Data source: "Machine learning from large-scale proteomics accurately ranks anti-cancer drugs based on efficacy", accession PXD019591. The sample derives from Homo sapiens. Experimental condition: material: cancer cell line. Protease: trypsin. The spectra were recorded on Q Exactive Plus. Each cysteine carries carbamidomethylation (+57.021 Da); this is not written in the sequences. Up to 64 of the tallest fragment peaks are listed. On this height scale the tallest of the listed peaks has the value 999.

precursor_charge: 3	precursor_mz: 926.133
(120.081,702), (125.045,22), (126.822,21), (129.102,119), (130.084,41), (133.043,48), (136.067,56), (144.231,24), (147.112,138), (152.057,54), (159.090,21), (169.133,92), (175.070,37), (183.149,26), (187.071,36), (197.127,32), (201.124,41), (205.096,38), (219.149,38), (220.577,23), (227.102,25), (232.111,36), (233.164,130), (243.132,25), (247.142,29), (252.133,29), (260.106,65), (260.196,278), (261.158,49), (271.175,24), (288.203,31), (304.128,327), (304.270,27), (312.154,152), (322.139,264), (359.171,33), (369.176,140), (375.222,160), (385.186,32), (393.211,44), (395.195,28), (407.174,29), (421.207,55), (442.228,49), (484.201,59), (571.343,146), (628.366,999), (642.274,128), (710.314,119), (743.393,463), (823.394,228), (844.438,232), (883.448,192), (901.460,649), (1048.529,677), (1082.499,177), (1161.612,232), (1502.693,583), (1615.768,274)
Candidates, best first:
* SSFVCVLLSHGEEGIIFGTN[+0.9840]GPVDLK (confidence 0.99)
Calculated monoisotopic mass: 2775.3789 Da
Bond coverage: 14 of 25
Precursor neutral mass: 2775.377 Da
Order not shown by the fragments: C5-G14, P22-V23
Fragment matches:
m/z 147.112: y1
m/z 260.196: y2
m/z 375.222: y3
m/z 571.343: y5
m/z 628.366: y6
m/z 743.393: y7
m/z 844.438: y8
m/z 901.460: y9
m/z 1048.529: y10
m/z 1161.612: y11
m/z 175.070: b2
m/z 322.139: b3
m/z 421.207: b4
m/z 1502.693: b14
m/z 1615.768: b15
m/z 129.102: y1-H2O
m/z 130.084: y1-NH3
m/z 883.448: y9-H2O
m/z 442.228: y9-H2O++
m/z 304.128: b3-H2O
m/z 393.211: a4
m/z 169.133: internal PV-CO
m/z 187.071: internal GE
m/z 197.127: internal PV
m/z 201.124: internal LS
m/z 205.096: internal FG
m/z 219.149: internal FV-CO
m/z 232.111: internal VC-CO
m/z 233.164: internal IF-CO
m/z 247.142: internal FV
m/z 260.106: internal VC
m/z 261.158: internal IF
m/z 312.154: internal PVD
m/z 359.171: internal VCV
m/z 369.176: internal N[+0.9840]GPV
m/z 407.174: internal FVC
m/z 120.081: imm. F
m/z 133.043: imm. C(cam)